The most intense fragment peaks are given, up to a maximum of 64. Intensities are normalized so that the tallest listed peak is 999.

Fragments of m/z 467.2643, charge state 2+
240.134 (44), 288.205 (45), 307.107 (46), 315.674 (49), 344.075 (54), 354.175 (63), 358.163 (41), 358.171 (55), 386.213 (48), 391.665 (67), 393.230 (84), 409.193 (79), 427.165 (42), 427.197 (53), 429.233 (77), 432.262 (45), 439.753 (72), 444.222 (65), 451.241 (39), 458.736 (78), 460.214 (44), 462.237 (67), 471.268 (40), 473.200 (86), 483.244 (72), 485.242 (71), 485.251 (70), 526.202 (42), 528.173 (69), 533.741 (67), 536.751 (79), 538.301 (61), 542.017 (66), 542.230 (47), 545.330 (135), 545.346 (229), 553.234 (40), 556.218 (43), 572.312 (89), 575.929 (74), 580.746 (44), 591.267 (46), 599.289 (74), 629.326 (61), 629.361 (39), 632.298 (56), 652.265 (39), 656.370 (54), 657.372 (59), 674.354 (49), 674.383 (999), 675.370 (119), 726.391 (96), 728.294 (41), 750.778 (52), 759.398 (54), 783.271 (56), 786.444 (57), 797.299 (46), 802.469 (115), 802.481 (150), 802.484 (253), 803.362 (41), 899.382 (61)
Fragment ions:
- y_3+ +EKR, 432.262
- y_4+ +L, 545.346
- y_5+ +E, 674.383
- y_6+ +K, 802.481
- b_6+, 759.398
- y_5-H2O+, 656.370
- y_6-NH3++, 393.230
- b_4-NH3+, 485.242
Likeliest peptide: MKELEKR
Match probability: 99%
Modified residues: none
Elemental formula: C39H72N12O12S
Precursor mass error: +2.9 ppm
Intensity explained: 32%
Bond coverage: 5 of 6
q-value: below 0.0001
Taxon: Chryseobacterium nematophagum
Precursor neutral mass: 932.514 Da
Order taken from the database: E5-K6

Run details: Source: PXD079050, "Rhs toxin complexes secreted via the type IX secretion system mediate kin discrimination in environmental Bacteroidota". Organism(s): Chryseobacterium nematophagum. The protease used was trypsin. What were the spectra measured on? timsTOF HT.